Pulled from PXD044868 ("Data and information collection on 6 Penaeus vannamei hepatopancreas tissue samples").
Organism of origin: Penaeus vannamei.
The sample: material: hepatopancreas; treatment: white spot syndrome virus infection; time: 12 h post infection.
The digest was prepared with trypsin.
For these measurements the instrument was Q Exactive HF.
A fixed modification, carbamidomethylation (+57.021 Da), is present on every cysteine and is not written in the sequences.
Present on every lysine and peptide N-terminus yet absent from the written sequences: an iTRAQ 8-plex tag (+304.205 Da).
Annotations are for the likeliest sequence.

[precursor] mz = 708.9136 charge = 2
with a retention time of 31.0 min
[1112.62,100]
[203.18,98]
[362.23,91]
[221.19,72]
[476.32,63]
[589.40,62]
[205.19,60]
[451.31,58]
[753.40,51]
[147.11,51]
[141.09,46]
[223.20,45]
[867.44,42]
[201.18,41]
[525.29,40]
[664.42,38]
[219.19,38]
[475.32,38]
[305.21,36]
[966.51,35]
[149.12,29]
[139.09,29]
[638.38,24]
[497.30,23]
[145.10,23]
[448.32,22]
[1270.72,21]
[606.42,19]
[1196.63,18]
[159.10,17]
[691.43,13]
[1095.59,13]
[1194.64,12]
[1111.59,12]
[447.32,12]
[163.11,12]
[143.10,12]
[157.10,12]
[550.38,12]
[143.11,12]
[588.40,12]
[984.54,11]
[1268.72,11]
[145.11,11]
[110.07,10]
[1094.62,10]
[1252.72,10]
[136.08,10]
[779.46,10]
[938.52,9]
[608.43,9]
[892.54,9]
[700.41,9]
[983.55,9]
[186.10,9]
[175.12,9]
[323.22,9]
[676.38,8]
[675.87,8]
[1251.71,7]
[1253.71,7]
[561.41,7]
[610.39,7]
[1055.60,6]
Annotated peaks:
451.31 y1
550.38 y2
664.42 y3
779.46 y4
892.54 y5
1055.60 y6
362.23 b1
525.29 b2
638.38 b3
753.40 b4
867.44 b5
966.51 b6
497.30 a2
610.39 a3
938.52 a6
700.41 prec-NH3++
136.08 immonium Y
Likeliest peptide: GYLDNVK
Certainty: 99%
Formula: C50[13C]14H105N15[15N]2O18
Monoisotopic mass: 1415.8234 Da
Mass error: -7.6 ppm
Intensity explained: 28%
Cleavages seen: 6 of 6
Residues the ladder does not order: none